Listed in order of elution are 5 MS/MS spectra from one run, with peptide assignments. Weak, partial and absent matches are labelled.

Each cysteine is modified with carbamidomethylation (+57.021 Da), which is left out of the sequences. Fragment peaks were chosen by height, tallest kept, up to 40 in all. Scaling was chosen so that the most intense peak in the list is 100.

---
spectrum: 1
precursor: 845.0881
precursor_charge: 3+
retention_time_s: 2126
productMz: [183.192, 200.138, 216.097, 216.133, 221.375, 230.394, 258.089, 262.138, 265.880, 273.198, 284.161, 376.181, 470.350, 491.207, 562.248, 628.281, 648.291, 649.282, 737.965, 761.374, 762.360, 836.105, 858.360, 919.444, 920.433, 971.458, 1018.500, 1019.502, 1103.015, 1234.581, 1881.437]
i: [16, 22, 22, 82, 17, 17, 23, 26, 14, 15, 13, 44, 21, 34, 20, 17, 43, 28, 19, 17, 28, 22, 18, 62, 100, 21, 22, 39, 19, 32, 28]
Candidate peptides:
#1 LSKPCQNKTEISQVGTISAN[+0.9840]NDK (70%)
#2 LSKPCQNKTEISQVGTISANN[+0.9840]DK (15%)
Fragment matches under the best match: y2 262.14, y3 376.18, y4 491.21, y5 562.25, y6 649.28, y7 762.36, y9 920.43, y10 1019.50, y12 1234.58, y20^2 1103.02, internal SQ 216.10, internal SK 216.13, internal PC 258.09, internal PCQNK 628.28

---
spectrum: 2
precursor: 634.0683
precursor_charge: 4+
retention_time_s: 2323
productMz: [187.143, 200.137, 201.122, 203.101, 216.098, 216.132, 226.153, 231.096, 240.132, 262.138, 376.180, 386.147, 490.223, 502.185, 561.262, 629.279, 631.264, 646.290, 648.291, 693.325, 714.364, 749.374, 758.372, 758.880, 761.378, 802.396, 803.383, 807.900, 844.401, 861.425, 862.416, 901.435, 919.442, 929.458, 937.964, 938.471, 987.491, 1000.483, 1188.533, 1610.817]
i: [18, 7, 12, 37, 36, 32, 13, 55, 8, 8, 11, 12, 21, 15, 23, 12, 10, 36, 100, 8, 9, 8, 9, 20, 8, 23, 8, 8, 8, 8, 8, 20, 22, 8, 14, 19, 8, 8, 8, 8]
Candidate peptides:
#1 LSKPCQN[+0.9840]KTEISQVGTISANNDK (55%)
#2 LSKPCQNKTEISQ[+0.9840]VGTISANNDK (25%)
#3 LSKPCQNKTEISQVGTISANNDK at M+1 (5%)
Fragment matches under the best match: y2 262.14, y3 376.18, y4 490.22, y5 561.26, y6 648.29, y7 761.38, y8 862.42, y9 919.44, b2 201.12, b6 714.36, b13^2 758.37, b14^2 807.90, y6-NH3 631.26, y8-H2O 844.40, y9-H2O 901.44, b13-H2O^2 749.37, internal TE-CO 203.10, internal SQ 216.10, internal SK 216.13, internal KP 226.15, internal TE 231.10, internal PCQ 386.15

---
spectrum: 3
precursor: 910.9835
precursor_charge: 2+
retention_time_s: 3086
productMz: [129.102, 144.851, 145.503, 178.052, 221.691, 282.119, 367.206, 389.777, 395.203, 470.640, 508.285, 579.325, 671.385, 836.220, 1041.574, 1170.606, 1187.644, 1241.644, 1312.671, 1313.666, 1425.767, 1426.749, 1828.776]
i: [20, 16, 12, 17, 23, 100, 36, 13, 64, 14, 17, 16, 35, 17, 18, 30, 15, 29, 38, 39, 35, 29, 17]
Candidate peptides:
#1 SGHLLAAEQLEPIQSAR at M+1 (90%)
Chemical formula: C78H130N24O26
Share of listed intensity explained: 70%
Bond coverage: 7 of 16
Residues the ladder does not order: S1-H3, Q9-E11, P12-R17
Fragment matches: y6 671.39, y9 1041.57, y10 1170.61, y11 1241.64, y12 1312.67, y13 1425.77, b3 282.12, b4 395.20, b5 508.29, b6 579.33, a4 367.21, y12 13C 1313.67

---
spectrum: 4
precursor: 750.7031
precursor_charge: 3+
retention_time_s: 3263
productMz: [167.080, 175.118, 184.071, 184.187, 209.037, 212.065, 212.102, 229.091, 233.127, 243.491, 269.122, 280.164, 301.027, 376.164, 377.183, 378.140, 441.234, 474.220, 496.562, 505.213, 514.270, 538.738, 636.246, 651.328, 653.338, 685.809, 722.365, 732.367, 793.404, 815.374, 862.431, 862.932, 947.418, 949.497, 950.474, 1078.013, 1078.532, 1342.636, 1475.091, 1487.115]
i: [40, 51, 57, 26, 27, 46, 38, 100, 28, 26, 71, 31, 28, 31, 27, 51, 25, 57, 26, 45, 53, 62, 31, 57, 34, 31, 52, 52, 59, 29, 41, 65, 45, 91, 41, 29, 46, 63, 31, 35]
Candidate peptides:
#1 NNPSLPNGLTYEGVAAHGGQPR at M+1 (90%)
Chemical formula: C96H149N31O32
Share of listed intensity explained: 45%
Bond coverage: 10 of 21
Residues the ladder does not order: P3-L5, P6-L9, T10-Y11, G13-V14, G18-P21
Fragment matches: y1 175.12, y5 514.27, y6 651.33, y7 722.37, y8 793.40, y10 949.50, y11 1078.53, y13 1342.64, y17^2 862.43, b2 229.09, b2-NH3 212.07, internal PNG 269.12, y17^2 13C 862.93

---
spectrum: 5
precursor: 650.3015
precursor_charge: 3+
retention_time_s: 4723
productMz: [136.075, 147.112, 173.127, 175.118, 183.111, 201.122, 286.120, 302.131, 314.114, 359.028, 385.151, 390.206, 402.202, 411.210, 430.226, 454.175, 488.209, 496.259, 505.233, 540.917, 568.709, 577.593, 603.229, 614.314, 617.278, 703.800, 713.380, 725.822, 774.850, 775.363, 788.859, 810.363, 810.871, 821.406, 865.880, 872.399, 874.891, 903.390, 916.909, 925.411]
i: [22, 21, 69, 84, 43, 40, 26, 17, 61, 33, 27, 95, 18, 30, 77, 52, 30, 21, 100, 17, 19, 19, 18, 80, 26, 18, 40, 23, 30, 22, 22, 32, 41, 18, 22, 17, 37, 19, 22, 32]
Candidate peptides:
#1 VTEAVITVPAYFDDSQR + a calcium ion in place of two protons (+37.947 Da) (site open) (90%)
Fragment matches: y1 175.12, y3 390.21, y4 505.23, y9^2 568.71, y13^2 774.85, y14^2 810.36, y15^2 874.89, y16^2 925.41, y16^3 617.28, b2 201.12, y4-NH3 488.21, y15-H2O^2 865.88, y16-NH3^2 916.91, b2-H2O 183.11, a2 173.13, internal TEA 302.13, imm Y 136.08, y14^2 13C 810.87

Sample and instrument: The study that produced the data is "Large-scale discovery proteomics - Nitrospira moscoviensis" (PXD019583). The sample is from Nitrospira moscoviensis. Recorded for this sample: run type: fraction series; strain: M-1; genome: NZ_CP011801.1; material: cells; medium: NOB mineral salts medium with nitrite; setting: membrane bioreactor, steady state; extract: soluble protein fraction, high pH reversed-phase fractionated; fraction: high pH fraction 4. The proteins were cleaved with trypsin. Data acquired on Q Exactive.